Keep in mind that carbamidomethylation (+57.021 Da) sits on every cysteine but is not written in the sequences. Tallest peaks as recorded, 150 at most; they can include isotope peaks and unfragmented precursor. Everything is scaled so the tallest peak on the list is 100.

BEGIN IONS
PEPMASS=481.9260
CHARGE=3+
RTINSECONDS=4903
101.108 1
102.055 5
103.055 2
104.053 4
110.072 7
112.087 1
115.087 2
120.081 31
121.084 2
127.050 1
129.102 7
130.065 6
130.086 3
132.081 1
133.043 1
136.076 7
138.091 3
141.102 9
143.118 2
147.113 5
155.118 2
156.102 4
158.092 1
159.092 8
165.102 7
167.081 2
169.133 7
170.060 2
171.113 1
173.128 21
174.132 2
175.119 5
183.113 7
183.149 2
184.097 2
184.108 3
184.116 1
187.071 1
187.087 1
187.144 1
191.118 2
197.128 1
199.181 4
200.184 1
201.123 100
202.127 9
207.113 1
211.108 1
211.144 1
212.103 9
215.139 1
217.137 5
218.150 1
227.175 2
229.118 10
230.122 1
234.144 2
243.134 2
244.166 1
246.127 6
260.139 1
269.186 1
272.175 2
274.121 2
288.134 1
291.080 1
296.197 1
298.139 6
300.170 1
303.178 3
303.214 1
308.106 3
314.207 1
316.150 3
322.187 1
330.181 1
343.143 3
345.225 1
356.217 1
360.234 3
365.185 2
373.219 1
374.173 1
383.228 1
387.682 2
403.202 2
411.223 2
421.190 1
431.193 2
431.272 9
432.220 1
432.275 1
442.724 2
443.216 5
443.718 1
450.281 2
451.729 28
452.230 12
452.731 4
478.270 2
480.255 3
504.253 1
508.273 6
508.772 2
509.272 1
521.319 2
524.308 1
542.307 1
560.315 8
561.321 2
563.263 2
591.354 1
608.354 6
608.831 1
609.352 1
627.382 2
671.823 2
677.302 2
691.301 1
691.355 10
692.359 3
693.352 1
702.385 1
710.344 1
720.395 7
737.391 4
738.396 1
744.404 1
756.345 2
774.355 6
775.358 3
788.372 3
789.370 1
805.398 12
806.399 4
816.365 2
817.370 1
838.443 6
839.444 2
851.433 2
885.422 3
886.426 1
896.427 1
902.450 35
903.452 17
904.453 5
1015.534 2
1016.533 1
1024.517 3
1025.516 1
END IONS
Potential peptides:
#1 DLSLLPNMEAGRK - 99%
Modifications: none; Formula: C61H106N18O20S; Calculated mass: 1442.7551 Da; Error: +0.7 ppm; Intensity explained: 57%; Bond coverage: 11 of 12
Peak annotations:
| m/z | ion |
|---|---|
| 101.108 | K immonium |
| 102.055 | E immonium |
| 104.053 | M immonium |
| 112.087 | R-NH3 immonium |
| 129.102 | y_1-H2O+ |
| 130.086 | y_1-NH3+ |
| 147.113 | y_1+ |
| 183.149 | int(LP-CO) |
| 184.108 | int(PN-CO) |
| 199.181 | int(LL-CO) |
| 200.184 | int(LL-CO) isotope |
| 201.123 | a_2+ |
| 202.127 | a_2+ isotope |
| 211.108 | b_2-H2O+ |
| 211.144 | int(LP) |
| 212.103 | int(PN) |
| 227.175 | int(LL) |
| 229.118 | b_2+ |
| 230.122 | b_2+ isotope |
| 296.197 | int(LSL-H2O) |
| 298.139 | b_3-H2O+ |
| 303.214 | y_2+ |
| 314.207 | int(LSL) |
| 316.150 | b_3+ |
| 343.143 | int(PNM) |
| 360.234 | y_3+ |
| 403.202 | y_7++ |
| 411.223 | b_4-H2O+ |
| 431.272 | y_4+ |
| 432.275 | y_4+ isotope |
| 442.724 | y_8-H2O++ |
| 443.216 | y_8-NH3++ |
| 443.718 | y_8-NH3++ isotope |
| 451.729 | y_8++ |
| 452.230 | y_8++ isotope |
| 452.731 | y_8++ 2nd isotope |
| 508.273 | y_9++ |
| 508.772 | y_9++ isotope |
| 509.272 | y_9++ 2nd isotope |
| 524.308 | b_5-H2O+ |
| 542.307 | y_5-H2O+ |
| 560.315 | y_5+ |
| 561.321 | y_5+ isotope |
| 691.355 | y_6+ |
| 692.359 | y_6+ isotope |
| 788.372 | y_7-NH3+ |
| 789.370 | y_7-NH3+ isotope |
| 805.398 | y_7+ |
| 806.399 | y_7+ isotope |
| 885.422 | y_8-NH3+ |
| 886.426 | y_8-NH3+ isotope |
| 902.450 | y_8+ |
| 903.452 | y_8+ isotope |
| 904.453 | y_8+ 2nd isotope |
| 1015.534 | y_9+ |
| 1016.533 | y_9+ isotope |
Probable co-eluting peptide: FCIWTESAFRK (3+), giving b_2+ 308.106, b_3+ 421.190, y_3+ 450.281, y_4+ 521.319, y_5+ 608.354, y_6+ 737.391, y_7+ 838.443, y_8+ 1024.517

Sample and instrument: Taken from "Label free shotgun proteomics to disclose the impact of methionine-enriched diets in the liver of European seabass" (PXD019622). The sample was prepared from Dicentrarchus labrax. The sample: material: liver; time: 85 days of feeding. For digestion, trypsin was used. For these measurements the instrument was Q Exactive.